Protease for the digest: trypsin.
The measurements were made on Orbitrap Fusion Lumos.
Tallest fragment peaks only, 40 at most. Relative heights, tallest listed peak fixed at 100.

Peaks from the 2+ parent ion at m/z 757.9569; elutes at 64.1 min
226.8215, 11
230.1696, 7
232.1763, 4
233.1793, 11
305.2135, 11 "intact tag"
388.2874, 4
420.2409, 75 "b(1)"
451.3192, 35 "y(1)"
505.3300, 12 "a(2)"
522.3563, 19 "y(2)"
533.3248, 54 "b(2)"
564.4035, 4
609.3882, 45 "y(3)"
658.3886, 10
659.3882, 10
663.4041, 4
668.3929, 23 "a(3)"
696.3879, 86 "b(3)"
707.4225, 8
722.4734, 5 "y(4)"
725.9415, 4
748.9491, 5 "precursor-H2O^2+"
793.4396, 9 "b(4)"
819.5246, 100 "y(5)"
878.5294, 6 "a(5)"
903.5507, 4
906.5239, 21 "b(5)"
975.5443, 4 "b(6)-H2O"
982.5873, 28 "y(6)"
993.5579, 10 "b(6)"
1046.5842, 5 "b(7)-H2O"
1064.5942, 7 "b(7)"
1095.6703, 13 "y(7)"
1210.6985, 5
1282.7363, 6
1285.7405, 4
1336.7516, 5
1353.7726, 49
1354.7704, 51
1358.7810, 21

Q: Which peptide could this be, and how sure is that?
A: [+304.2071]-DIYPISAK[+304.2071], secure

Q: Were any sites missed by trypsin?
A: No site was missed.

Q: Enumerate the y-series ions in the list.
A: y1, y2, y3, y4, y5, y6 and y7.